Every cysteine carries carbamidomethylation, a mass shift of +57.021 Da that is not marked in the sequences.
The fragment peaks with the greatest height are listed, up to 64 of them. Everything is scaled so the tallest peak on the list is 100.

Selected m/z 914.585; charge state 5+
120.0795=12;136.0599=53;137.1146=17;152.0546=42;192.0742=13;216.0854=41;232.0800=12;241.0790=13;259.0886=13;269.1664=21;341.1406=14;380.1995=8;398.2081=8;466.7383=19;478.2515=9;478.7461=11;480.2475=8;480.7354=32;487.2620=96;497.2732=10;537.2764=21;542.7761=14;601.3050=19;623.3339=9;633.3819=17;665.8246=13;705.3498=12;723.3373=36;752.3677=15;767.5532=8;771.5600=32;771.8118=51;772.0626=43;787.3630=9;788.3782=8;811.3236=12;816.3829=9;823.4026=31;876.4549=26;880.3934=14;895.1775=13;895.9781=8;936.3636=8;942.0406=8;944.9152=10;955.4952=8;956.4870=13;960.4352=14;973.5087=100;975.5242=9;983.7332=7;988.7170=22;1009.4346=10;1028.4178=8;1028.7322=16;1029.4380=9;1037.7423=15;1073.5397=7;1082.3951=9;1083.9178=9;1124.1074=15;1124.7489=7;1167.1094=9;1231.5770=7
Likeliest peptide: LLR[+10.0083]DDEAHLQEDQGEEECFHDCS[+79.9663]ASFEEEPGADK[+8.0142]VENK[+8.0142] (50%); alternatively LLR[+10.0083]DDEAHLQEDQGEEECFHDCSAS[+79.9663]FEEEPGADK[+8.0142]VENK[+8.0142] (50%)
The site of the modification is ambiguous.
Protein match: Tetratricopeptide repeat protein 1 (TTC1, Q99614)
Protein positions: 45-82
Peak labels for the first candidate:
mz,ion
120.0795,immonium F
137.1146,y1-H2O
241.0790,internal EE-H2O
259.0886,internal EE
269.1664,y2
341.1406,internal PGAD
380.1995,y3-H2O
398.2081,y3
478.2515,y9-H2O++
478.7461,y9-NH3++
480.2475,y4-NH3
480.7354,b8++
487.2620,y9++
497.2732,y4
537.2764,b9++
542.7761,y10-H2O++
601.3050,b10++
623.3339,b5
633.3819,y5
665.8246,b11++
723.3373,b12++
752.3677,b6
787.3630,b13++
823.4026,b7
876.4549,y8
880.3934,b15++
944.9152,b16++
955.4952,y9-H2O
956.4870,y9-NH3
973.5087,y9
1009.4346,b17++
1073.5397,b9
1231.5770,y11

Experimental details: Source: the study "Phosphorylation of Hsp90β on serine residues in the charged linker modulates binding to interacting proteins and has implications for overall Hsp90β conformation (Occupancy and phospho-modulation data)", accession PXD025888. The sample analysed here came from Homo sapiens. Run on Orbitrap Fusion.